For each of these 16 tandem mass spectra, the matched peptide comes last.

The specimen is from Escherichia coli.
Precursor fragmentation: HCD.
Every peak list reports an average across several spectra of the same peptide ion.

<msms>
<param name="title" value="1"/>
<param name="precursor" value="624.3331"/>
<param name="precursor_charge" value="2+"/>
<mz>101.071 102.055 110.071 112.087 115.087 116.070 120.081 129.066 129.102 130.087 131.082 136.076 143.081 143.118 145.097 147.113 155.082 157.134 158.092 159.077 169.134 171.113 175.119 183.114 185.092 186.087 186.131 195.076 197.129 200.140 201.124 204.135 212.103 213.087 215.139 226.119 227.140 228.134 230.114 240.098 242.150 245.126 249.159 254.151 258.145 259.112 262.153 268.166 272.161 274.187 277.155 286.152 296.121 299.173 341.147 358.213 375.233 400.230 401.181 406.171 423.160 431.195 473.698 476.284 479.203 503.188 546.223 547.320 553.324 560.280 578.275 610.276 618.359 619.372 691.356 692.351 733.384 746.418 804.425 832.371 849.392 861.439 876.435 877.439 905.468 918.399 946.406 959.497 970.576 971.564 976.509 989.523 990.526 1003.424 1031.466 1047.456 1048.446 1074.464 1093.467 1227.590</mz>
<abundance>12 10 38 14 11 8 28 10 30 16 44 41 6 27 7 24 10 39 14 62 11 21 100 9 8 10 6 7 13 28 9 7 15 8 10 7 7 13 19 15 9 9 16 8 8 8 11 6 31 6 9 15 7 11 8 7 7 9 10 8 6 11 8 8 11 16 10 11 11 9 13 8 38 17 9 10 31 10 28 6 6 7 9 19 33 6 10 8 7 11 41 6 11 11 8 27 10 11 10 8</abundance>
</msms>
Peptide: SAIATADAATLSR, 99%
Annotation: y1 175.119; y2 262.153; y3 375.233; y4 476.284; y5 547.320; y6 618.359; y7 733.384; y8 804.425; y9 905.468; y10 976.509; b2 159.077; b3 272.161; y1-NH3 158.092; y2-NH3 245.126; y3-NH3 358.213; b3-H2O 254.151; a2 131.082; imm. R-NH3 112.087; y6 isotope 619.372

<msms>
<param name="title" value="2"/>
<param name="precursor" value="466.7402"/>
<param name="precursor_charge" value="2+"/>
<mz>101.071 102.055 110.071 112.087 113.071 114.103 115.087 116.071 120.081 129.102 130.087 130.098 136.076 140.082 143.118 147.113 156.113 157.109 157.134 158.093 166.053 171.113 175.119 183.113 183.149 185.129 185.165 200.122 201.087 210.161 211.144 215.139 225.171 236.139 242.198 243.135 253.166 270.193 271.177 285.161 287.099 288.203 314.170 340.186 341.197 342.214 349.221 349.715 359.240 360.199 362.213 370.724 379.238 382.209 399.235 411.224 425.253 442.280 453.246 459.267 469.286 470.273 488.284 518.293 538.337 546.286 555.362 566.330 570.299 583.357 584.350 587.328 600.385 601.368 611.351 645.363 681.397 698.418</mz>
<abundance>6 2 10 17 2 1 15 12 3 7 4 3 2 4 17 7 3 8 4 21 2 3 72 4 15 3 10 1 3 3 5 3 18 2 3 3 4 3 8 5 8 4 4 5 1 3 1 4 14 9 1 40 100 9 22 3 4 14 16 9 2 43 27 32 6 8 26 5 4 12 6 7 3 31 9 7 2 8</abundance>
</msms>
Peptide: RGAC[Carbamidomethyl]EAIR, 99%
Annotation: y1 175.119; y2 288.203; y3 359.240; y4 488.284; y1-H2O 157.109; y1-NH3 158.093; y2-H2O 270.193; y2-NH3 271.177; y3-NH3 342.214; y4-H2O 470.273; internal-EAI 314.170; imm. E 102.055; imm. R-NH3 112.087

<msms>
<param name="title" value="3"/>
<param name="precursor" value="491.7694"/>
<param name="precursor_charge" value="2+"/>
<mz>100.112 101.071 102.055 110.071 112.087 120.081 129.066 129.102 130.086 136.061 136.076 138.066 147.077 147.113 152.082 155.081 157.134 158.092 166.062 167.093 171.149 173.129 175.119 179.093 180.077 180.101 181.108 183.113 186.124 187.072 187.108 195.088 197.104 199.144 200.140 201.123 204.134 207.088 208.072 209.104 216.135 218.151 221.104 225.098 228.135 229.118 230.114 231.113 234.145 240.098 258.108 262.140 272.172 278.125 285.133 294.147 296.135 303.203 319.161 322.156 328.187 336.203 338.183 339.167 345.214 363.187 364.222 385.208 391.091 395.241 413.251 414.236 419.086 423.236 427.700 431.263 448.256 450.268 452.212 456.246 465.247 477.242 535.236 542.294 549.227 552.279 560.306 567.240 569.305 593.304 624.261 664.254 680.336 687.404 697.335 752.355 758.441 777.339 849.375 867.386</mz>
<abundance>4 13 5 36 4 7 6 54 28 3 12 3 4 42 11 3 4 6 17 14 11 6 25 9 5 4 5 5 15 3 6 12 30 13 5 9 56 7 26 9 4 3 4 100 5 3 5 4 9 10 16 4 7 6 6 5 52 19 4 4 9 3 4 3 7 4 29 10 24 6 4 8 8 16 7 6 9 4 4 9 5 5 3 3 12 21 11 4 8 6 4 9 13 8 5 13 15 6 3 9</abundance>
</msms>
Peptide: SHAI[Methyl]EQVGK, 99%
Annotation: y1 147.113; y2 204.134; y3 303.203; y4 431.263; y4++ 216.135; y5 560.306; y6 687.404; y7 758.441; y8++ 448.256; b2 225.098; b3 296.135; b4 423.236; b5 552.279; b6 680.336; y1-H2O 129.102; y1-NH3 130.086; y2-H2O 186.124; y2-NH3 187.108; y4-H2O 413.251; y4-NH3 414.236; y5-H2O 542.294; b2-H2O 207.088; b3-H2O 278.125; a2 197.104; a4 395.241; internal-AI[Methyl]-CO 171.149; internal-HA-CO 181.108; internal-AI[Methyl] 199.144; internal-QV-CO 200.140; internal-HA 209.104; internal-QV 228.135; internal-EQ-CO 230.114; internal-EQ-H2O 240.098; internal-EQ 258.108; internal-AI[Methyl]E 328.187; internal-HAI[Methyl] 336.203; internal-I[Methyl]EQ 385.208; internal-AI[Methyl]EQ 456.246; internal-HAI[Methyl]E 465.247; imm. Q 101.071; imm. E 102.055; imm. H 110.071

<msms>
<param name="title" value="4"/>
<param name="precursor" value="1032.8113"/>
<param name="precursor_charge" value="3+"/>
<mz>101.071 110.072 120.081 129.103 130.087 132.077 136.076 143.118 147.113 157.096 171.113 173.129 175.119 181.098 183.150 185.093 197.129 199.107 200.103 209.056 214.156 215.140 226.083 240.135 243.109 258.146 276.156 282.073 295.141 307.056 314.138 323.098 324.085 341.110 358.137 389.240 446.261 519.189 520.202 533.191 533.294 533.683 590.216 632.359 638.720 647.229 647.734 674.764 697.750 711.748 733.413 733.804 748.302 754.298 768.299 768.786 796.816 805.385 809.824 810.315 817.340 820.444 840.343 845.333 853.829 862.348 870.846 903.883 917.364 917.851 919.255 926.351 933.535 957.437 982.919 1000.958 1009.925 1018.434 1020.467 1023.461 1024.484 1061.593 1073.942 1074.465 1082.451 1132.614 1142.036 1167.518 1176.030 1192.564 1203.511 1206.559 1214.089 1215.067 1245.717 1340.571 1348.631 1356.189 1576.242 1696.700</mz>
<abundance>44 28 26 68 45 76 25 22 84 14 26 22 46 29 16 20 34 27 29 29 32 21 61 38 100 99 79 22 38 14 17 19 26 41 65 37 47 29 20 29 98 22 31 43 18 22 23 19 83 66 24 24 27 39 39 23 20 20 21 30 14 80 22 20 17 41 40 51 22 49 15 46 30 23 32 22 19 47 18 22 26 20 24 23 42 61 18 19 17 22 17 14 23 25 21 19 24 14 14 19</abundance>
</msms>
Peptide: NQDPTNPMENNELTSQLAQISTVSGIEK with a potassium ion in place of a proton (+37.956 Da); the site is not settled, 99%
Annotation: y1 147.113; y2 276.156; y3 389.240; y4 446.261; y5 533.294; y6 632.359; y7 733.413; y8 820.444; y9 933.535; y10 1061.593; y11 1132.614; y12 1245.717; y22++ 1214.089; b2 243.109; b3 358.137; y1-H2O 129.103; y1-NH3 130.087; y2-H2O 258.146; b2-NH3 226.083; b3-NH3 341.110; internal-DPT 314.138; imm. Q 101.071

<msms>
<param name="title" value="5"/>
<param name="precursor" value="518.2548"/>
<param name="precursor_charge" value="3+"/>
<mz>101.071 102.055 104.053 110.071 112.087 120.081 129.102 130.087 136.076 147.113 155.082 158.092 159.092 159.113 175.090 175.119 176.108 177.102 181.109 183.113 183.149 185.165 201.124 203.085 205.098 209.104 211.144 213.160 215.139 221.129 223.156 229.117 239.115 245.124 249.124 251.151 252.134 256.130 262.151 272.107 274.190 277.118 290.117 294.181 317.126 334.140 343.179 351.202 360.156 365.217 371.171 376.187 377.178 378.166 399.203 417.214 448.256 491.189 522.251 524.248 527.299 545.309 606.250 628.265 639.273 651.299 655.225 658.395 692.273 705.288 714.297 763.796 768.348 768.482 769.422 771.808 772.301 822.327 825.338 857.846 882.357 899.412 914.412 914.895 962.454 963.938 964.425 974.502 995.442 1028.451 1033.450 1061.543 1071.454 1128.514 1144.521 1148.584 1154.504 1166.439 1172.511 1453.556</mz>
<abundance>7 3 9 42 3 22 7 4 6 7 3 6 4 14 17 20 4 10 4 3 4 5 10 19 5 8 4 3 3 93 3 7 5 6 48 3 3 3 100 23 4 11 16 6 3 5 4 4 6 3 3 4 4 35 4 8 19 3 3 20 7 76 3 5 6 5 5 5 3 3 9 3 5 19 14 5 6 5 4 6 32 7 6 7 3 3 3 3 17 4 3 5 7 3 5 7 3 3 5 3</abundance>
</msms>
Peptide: MASVSSGM[Oxidation]QLPPGFK, 99%
Annotation: y1 147.113; y2 294.181; y3 351.202; y3++ 176.108; y4 448.256; y5 545.309; y6 658.395; b2 203.085; b3 290.117; y1-H2O 129.102; y1-NH3 130.087; y7-NH3 769.422; b3-H2O 272.107; b4-H2O 371.171; a2 175.090; internal-PPG 252.134; internal-LPPG 365.217; internal-PPGF 399.203; imm. Q 101.071; imm. M 104.053; imm. F 120.081

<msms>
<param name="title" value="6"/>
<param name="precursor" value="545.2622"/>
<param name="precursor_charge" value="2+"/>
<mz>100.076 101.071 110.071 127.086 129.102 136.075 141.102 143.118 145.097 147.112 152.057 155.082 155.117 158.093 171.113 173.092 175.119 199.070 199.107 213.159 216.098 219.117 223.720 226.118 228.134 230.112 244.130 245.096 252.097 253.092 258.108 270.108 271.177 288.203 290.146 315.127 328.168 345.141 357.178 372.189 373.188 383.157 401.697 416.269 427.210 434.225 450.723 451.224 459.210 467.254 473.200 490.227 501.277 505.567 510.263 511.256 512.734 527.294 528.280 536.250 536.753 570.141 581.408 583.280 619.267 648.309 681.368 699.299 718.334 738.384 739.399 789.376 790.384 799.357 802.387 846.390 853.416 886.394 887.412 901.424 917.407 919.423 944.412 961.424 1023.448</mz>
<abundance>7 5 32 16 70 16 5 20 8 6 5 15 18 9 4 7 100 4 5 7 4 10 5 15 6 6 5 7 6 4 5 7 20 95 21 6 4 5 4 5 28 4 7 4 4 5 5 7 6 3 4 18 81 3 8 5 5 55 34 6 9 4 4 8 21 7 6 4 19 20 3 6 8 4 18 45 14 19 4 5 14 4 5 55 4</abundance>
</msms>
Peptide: KDGAVEAEDR, 99%
Annotation: y1 175.119; y2 290.146; y4 490.227; y5 619.267; y6 718.334; y7 789.376; y8 846.390; y9 961.424; b2 244.130; b4 372.189; y1-NH3 158.093; y4-NH3 473.200; b2-H2O 226.118; b6-NH3 583.280; prec-H2O++ 536.250; prec-NH3++ 536.753; internal-GAV 228.134; internal-GAVE 357.178

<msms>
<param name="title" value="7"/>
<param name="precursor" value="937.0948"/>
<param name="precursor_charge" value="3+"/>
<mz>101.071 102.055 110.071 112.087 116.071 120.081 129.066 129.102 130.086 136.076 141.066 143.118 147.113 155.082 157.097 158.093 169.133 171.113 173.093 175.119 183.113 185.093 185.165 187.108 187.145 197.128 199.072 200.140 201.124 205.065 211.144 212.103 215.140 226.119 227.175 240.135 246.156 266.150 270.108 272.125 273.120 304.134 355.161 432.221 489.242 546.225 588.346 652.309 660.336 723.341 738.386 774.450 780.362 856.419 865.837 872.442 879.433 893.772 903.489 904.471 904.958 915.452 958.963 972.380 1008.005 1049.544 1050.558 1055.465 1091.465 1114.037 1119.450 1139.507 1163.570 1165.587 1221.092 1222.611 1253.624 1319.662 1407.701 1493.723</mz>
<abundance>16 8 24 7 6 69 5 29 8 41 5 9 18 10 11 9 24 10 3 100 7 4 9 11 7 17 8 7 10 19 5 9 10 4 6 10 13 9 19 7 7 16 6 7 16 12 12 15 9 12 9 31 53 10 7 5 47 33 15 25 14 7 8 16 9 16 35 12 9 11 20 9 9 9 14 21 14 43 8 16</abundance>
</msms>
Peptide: [Propionamide]-SNGDGVGGSVSYEFEGFGIVGAYGAADR, 90%
Annotation: y1 175.119; y4 432.221; y5 489.242; y6 652.309; y7 723.341; y8 780.362; y9 879.433; y11 1049.544; y13 1253.624; b2 273.120; y1-NH3 158.093; internal-DGV 272.125; imm. E 102.055; imm. R-NH3 112.087; imm. F 120.081; imm. Y 136.076

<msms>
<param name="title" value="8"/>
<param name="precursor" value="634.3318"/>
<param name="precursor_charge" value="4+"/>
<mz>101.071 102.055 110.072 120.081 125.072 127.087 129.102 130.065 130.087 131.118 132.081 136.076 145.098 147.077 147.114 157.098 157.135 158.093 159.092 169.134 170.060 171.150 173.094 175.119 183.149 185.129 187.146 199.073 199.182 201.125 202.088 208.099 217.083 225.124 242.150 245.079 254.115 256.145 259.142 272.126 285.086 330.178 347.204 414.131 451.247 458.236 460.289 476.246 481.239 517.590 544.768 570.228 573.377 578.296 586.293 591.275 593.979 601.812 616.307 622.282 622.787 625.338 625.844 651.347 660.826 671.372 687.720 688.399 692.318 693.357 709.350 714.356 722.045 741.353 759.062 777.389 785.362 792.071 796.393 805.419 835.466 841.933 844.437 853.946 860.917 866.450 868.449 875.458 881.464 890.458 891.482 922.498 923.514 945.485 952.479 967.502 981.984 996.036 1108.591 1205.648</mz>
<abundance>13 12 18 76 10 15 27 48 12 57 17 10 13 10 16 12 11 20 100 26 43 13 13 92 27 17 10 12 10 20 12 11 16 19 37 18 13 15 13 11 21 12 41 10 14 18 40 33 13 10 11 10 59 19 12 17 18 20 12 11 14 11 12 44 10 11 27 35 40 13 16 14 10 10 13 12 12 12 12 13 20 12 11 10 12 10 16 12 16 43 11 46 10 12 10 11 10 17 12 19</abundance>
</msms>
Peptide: LQESSPLPVLGAVPWSFDLIATR with a potassium ion in place of a proton (+37.956 Da); the site is not settled, 90%
Annotation: y1 175.119; y3 347.204; y4 460.289; y5 573.377; y10++ 622.282; y15++ 841.933; y16++ 890.458; b2 242.150; b4 458.236; y1-NH3 158.093; y2-NH3 259.142; y3-NH3 330.178; y6-NH3 709.350; y16-H2O++ 881.464; b2-NH3 225.124; internal-SSP-H2O 254.115; internal-SSP 272.126; imm. Q 101.071; imm. E 102.055; imm. F 120.081; imm. W 159.092; y10++ isotope 622.787

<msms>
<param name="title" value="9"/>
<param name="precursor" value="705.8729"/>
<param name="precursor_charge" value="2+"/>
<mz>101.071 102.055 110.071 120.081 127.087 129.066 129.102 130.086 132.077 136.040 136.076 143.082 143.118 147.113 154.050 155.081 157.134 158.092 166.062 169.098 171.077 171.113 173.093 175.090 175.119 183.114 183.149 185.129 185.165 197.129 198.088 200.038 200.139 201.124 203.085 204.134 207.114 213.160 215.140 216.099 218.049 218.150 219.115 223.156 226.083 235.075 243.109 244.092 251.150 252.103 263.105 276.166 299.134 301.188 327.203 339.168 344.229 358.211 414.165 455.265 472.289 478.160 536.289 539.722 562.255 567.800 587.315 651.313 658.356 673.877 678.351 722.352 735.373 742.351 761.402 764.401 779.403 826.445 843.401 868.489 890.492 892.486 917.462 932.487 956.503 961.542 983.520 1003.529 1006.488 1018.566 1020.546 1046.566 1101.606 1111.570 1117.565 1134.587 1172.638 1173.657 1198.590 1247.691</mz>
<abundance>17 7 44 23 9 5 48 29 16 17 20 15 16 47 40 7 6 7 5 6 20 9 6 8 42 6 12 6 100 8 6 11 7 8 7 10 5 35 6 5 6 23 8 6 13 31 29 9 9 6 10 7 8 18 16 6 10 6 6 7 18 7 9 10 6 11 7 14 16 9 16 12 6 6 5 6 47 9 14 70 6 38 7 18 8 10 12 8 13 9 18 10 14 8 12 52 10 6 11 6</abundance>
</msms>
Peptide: VINQLTGGLAGM[Oxidation]AK, carrying a sodium ion in place of a proton (+21.982 Da) at an undetermined site, 90%
Annotation: y1 169.098; y8 742.351; y9 843.401; y10 956.503; y12 1198.590; b2 213.160; b3 327.203; b4 455.265; y8-CH4SO 678.351; y9-CH4SO 779.403; y10-CH4SO 892.486; y11-CH4SO 1020.546; y12-CH4SO 1134.587; y13-CH4SO 1247.691; a2 185.165; prec-CH4SO++ 673.877; imm. Q 101.071

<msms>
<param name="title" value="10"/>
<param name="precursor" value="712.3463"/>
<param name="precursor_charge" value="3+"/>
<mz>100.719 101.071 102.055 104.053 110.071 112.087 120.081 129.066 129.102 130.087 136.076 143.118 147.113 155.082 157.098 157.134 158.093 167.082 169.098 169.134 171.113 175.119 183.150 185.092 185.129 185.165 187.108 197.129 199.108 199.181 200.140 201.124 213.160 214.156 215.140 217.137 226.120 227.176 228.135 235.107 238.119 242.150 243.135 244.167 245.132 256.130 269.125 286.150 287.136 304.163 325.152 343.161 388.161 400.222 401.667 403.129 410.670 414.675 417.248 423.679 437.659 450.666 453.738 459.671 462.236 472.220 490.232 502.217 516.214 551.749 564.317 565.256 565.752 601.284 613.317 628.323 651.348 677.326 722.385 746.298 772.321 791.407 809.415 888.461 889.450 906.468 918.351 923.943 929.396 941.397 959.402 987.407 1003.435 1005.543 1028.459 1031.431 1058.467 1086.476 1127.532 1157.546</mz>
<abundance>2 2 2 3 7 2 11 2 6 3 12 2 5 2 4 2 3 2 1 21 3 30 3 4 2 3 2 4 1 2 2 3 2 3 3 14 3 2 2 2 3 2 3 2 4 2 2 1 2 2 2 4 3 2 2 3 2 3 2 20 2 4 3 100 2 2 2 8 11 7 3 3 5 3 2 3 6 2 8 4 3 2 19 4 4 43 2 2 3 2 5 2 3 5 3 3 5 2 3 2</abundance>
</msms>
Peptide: LMAGSTGFDLVVPSASFLER with a potassium ion in place of a proton (+37.956 Da) (unlocalised), 99%
Annotation: y1 175.119; y2 304.163; y3 417.248; y4 564.317; y5 651.348; y6 722.385; y7 809.415; y8 906.468; y8++ 453.738; y9 1005.543; b2 245.132; b9 918.351; b10 1031.431; y1-NH3 158.093; y2-H2O 286.150; y2-NH3 287.136; y3-NH3 400.222; y7-H2O 791.407; y8-H2O 888.461; y8-NH3 889.450; y12-NH3++ 677.326; a2 217.137; a10 1003.435; internal-PSA-H2O 238.119; internal-PSA 256.130; internal-PSAS 343.161; internal-PSASF 490.232; imm. E 102.055; imm. M 104.053; imm. R-NH3 112.087; imm. F 120.081

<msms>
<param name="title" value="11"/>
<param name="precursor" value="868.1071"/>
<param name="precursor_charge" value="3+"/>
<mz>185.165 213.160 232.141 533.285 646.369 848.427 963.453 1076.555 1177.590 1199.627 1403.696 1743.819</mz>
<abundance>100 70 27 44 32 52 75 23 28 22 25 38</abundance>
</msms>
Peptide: IVEFIEKPDQPQ[Deamidated]TLDSDIMAVGR, 90%
Annotation: y2 232.141; y5 533.285; y6 646.369; y8 848.427; y9 963.453; y11 1177.590; y13 1403.696; y16 1743.819; b2 213.160; b10 1199.627; a2 185.165

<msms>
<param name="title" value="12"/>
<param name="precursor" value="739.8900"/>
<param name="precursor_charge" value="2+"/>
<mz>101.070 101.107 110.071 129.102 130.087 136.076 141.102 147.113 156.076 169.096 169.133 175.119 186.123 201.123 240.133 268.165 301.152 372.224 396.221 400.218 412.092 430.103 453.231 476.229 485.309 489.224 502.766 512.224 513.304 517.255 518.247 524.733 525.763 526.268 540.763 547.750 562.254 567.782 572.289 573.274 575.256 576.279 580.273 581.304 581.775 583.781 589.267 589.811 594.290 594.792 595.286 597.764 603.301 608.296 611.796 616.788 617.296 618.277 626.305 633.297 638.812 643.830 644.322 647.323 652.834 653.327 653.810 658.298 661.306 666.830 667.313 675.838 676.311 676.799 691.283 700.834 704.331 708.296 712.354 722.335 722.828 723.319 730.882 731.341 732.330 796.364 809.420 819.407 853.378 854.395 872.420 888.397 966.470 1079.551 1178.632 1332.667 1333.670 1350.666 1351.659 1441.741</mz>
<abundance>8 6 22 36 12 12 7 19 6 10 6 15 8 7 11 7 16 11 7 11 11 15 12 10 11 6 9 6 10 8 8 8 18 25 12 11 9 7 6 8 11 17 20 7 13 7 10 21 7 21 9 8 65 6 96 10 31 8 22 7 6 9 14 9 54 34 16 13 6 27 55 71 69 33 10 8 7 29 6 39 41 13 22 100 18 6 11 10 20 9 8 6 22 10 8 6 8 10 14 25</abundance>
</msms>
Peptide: KGDVIIGANQQAVK with a potassium ion in place of a proton (+37.956 Da); the site is not settled, 99%
Annotation: y7 796.364; y8 853.378; y9 966.470; y10 1079.551; y11 1178.632; y11++ 589.811; y12++ 647.323; y13 1350.666; y13++ 675.838; b2 186.123; b3 301.152; b4 400.218; b5 513.304; y6-NH3 708.296; y11-NH3++ 581.304; y12-NH3++ 638.812; y13-H2O 1332.667; y13-NH3 1333.670; y13-H2O++ 666.830; y13-NH3++ 667.313; b2-NH3 169.096; a1 101.107; a4 372.224; a5 485.309; prec-H2O++ 730.882; imm. Q 101.070; y8 isotope 854.395; y13 isotope 1351.659

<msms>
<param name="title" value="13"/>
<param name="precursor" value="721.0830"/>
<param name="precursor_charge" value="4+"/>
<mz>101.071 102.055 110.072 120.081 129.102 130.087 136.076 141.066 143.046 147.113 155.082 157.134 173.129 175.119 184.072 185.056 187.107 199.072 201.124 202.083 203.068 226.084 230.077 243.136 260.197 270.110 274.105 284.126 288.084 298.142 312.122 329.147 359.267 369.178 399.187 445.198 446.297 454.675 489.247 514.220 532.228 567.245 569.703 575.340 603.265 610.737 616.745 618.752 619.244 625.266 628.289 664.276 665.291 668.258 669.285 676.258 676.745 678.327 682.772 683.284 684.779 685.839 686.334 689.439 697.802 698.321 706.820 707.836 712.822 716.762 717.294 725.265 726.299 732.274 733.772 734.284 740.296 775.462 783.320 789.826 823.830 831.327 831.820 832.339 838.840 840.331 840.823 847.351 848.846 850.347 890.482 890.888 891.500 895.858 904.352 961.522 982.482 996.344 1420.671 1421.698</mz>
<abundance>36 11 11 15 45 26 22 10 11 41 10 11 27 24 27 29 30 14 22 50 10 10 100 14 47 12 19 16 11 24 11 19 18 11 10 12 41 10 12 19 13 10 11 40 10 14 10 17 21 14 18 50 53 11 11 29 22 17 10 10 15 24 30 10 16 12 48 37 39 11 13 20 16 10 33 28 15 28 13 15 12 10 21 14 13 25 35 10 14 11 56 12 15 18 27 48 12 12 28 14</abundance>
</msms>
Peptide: NDVDDGVQDIQNDVNQLADSLESVLK with a potassium ion in place of a proton (+37.956 Da); the site is not settled, 90%
Annotation: y1 147.113; y2 260.197; y3 359.267; y4 446.297; y5 575.340; y7 775.462; y8 890.482; y9 961.522; b2 230.077; b3 329.147; y1-H2O 129.102; y1-NH3 130.087; b3-NH3 312.122; a2 202.083; internal-ADS 274.105; internal-DDG 288.084; internal-DSLE 445.198; imm. Q 101.071; imm. E 102.055; y8 isotope 891.500

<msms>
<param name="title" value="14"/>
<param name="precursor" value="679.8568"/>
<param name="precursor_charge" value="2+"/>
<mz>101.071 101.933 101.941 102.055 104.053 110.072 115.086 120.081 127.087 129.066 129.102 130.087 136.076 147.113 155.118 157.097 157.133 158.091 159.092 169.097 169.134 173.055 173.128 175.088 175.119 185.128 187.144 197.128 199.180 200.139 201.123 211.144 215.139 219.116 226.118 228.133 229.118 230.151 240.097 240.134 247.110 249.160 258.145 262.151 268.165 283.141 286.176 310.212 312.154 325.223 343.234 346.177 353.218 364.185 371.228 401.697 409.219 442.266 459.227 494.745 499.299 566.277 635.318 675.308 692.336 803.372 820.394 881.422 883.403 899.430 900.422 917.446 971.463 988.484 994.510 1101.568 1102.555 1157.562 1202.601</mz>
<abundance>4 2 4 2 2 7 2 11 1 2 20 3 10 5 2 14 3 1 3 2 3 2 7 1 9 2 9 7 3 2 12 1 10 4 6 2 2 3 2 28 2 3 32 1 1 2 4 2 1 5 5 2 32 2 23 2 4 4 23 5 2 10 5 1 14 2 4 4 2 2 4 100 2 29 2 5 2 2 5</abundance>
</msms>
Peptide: [Carbamyl]-ITIAPQGPEFSR, 99%
Annotation: y1 175.119; y2 262.151; y3 409.219; y5 635.318; y6 692.336; y7 820.394; y8 917.446; y8++ 459.227; y9 988.484; y9++ 494.745; y10 1101.568; b1 157.097; b2 258.145; b3 371.228; b4 442.266; y1-NH3 158.091; y6-NH3 675.308; y7-NH3 803.372; y7-H2O++ 401.697; y8-H2O 899.430; y8-NH3 900.422; y9-NH3 971.463; b2-H2O 240.134; b3-H2O 353.218; a1 129.102; a2 230.151; a3 343.234; internal-IA-CO 157.133; internal-AP 169.097; internal-IA 185.128; internal-TI-CO 187.144; internal-TI-H2O 197.128; internal-TI 215.139; internal-PQ 226.118; internal-TIA-H2O 268.165; internal-PQG 283.141; internal-TIA 286.176; imm. Q 101.071; imm. E 102.055; imm. F 120.081; y10 isotope 1102.555

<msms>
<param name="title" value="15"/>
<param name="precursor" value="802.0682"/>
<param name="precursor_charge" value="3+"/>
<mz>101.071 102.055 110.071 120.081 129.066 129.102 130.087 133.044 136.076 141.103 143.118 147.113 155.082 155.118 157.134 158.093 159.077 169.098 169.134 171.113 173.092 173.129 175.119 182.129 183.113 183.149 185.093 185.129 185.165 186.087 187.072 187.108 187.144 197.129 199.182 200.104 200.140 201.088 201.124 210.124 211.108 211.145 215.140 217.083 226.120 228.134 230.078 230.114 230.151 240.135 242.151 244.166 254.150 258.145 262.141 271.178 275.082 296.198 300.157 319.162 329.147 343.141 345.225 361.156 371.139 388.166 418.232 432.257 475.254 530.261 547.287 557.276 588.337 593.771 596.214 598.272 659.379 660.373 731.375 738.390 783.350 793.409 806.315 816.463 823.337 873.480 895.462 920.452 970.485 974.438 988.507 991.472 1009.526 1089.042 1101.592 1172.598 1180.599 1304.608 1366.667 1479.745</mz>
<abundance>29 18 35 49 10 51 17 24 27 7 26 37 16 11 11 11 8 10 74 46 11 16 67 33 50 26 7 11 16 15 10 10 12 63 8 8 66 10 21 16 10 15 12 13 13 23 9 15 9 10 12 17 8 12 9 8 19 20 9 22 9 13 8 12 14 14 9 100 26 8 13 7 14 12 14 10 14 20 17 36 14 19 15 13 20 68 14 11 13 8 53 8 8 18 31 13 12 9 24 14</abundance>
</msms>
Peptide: QVC[Carbamidomethyl]NLADPVGQVIDGGVLDSGLR plus a sodium ion in place of a proton (+21.982 Da), site not determined, 99%
Annotation: y1 175.119; y3 345.225; y4 432.257; y5 547.287; y6 660.373; y8 816.463; y9 873.480; y10 988.507; y11 1101.592; y18++ 895.462; y21++ 1089.042; b2 228.134; b3 388.166; b7 823.337; y1-NH3 158.093; y2-NH3 271.178; y5-NH3 530.261; b2-H2O 210.124; b2-NH3 211.108; b3-NH3 371.139; b5-NH3 598.272; b7-NH3 806.315; a1 101.071; a2 200.140; internal-DGG 230.078; internal-SGL-H2O 240.135; internal-PVG 254.150; internal-SGL 258.145; internal-DGGV 329.147; imm. C(cam) 133.044

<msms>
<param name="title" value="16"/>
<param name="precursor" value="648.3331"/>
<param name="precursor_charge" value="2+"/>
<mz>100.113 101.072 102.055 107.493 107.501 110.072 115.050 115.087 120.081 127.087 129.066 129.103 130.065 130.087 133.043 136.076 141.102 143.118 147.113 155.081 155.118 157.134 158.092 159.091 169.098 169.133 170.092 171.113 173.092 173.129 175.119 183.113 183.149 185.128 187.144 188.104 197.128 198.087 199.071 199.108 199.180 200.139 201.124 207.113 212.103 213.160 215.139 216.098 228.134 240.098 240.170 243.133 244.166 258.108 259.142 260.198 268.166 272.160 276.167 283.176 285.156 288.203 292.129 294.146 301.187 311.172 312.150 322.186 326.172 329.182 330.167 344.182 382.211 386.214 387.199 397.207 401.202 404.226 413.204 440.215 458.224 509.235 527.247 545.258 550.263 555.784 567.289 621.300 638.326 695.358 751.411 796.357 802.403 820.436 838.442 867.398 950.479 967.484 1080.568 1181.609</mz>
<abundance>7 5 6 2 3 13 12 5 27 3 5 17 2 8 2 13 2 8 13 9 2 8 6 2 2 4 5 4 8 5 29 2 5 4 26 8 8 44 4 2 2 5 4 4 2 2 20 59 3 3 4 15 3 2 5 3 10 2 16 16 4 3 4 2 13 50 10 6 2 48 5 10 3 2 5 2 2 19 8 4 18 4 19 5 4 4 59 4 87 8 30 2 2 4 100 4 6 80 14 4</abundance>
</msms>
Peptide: [Carbamyl]-ATLESIAYQTR, 99%
Annotation: y1 175.119; y2 276.167; y3 404.226; y4 567.289; y5 638.326; y6 751.411; y7 838.442; y8 967.484; y9 1080.568; y10 1181.609; b1 115.050; b2 216.098; b3 329.182; b4 458.224; b5 545.258; y1-NH3 158.092; y2-NH3 259.142; y3-H2O 386.214; y3-NH3 387.199; y4-NH3 550.263; y5-NH3 621.300; y7-H2O 820.436; b2-H2O 198.087; b3-H2O 311.172; b4-H2O 440.215; b5-H2O 527.247; a2 188.104; a3 301.187; internal-IA-CO 157.134; internal-SI-CO 173.129; internal-SI-H2O 183.113; internal-IA 185.128; internal-TL-CO 187.144; internal-TL-H2O 197.128; internal-SI 201.124; internal-TL 215.139; internal-LE 243.133; internal-SIA 272.160; internal-YQ 292.129; internal-LES-H2O 312.150; internal-TLE-H2O 326.172; internal-LES 330.167; internal-TLE 344.182; internal-ESIA 401.202; imm. Q 101.072; imm. E 102.055; imm. Y 136.076